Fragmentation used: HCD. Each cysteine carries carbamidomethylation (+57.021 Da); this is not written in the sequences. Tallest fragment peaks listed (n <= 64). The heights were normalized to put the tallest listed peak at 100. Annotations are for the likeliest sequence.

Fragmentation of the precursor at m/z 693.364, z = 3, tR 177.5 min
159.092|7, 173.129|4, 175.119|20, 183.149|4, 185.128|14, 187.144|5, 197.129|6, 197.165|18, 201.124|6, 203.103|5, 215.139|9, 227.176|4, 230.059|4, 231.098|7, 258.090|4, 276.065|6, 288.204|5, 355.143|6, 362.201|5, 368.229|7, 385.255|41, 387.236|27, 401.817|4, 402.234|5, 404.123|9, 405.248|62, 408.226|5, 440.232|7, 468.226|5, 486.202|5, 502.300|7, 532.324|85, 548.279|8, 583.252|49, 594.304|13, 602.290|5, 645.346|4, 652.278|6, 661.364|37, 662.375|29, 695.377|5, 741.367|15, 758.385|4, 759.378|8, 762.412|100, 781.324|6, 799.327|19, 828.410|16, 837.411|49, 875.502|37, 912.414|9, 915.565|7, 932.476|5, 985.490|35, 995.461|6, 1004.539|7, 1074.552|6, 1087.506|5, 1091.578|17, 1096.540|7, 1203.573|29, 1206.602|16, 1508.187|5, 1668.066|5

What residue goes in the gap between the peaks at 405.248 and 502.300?
The gap comes to 97.052. The residue that fits is proline (P), residue mass 97.053.

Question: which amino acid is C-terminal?
R, that is, arginine.

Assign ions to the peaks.
  762.412 y(6)
  532.324 y(4)
  405.248 b(3)
  837.411 y(14)²⁺
  583.252 PPCLD internal
  385.255 y(3)
  875.502 y(7)
  661.364 y(5)
  1203.573 b(10)
  387.236 b(3)-H2O
  175.119 y(1)
  1091.578 y(9)
  828.410 y(14)-H2O²⁺
  1206.602 y(10)
  741.367 b(6)-H2O
  215.139 LT internal
  759.378 b(6)
  502.300 b(4)
  1004.539 y(8)
  368.229 y(3)-NH3
  231.098 TE internal
  355.143 PPC internal
  197.129 LT-H2O internal
  1074.552 y(9)-NH3
  187.144 LT-CO internal
  203.103 TE-CO internal
  288.204 y(2)
  602.290 b(10)²⁺
  486.202 PCLD internal
  468.226 IPPC internal
  258.090 PC internal

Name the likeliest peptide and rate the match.
* KYIPPCLDSELTEFPLR, 0.90

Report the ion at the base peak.
That's y(6) at m/z 762.412, in other words the last 6 residues (TEFPLR), charge 1+.